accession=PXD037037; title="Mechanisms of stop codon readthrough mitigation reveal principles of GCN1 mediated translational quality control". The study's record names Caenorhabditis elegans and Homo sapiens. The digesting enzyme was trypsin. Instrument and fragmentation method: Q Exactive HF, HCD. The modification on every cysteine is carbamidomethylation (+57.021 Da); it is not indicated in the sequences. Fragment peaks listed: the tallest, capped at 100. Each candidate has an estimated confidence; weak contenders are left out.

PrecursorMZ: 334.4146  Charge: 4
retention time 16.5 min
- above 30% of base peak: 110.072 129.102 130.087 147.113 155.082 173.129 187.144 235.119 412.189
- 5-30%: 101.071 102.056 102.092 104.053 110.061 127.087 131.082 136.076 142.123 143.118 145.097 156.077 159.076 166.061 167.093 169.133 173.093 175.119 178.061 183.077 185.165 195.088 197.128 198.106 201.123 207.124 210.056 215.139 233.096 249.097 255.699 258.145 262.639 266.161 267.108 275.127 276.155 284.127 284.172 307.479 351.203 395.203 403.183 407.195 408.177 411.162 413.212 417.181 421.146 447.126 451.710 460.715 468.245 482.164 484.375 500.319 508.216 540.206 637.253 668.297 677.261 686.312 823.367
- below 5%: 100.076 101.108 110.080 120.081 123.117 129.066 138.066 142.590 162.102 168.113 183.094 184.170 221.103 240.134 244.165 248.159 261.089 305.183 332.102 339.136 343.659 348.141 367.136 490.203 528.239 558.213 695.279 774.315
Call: EATIPHGTDEHK (firm)
Elemental formula: C56H87N17O21
Calculated mass: 1333.6262 Da
Precursor mass error: +2.3 ppm
Intensity explained: 39%
Cleavages seen: 7 of 11
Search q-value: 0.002
Protein match: Protein F37C4.5 (CELE_ZK1055.7, O76449)
Location: 355-366
Precursor neutral mass: 1333.629 Da
What each peak is:
mz,ion
110.072,imm H
147.113,y1+
129.102,y1-H2O+
412.189,y7++
130.087,y1-NH3+
686.312,y6+
460.715,y8++
183.077,b2-H2O+
198.106,y3-H2O++
284.172,y2+
451.710,y8-H2O++
102.056,a1+
403.183,y7-H2O++
173.093,a2+
275.127,y7+++
411.162,internal HGTD
266.161,y2-H2O+
413.212,y3+
395.203,y3-H2O+
307.479,y8+++
823.367,y7+
508.216,internal PHGTD
284.127,b3-H2O+
668.297,y6-H2O+
637.253,internal PHGTDE
528.239,y4+
343.659,y6++
101.108,imm K
142.590,y2++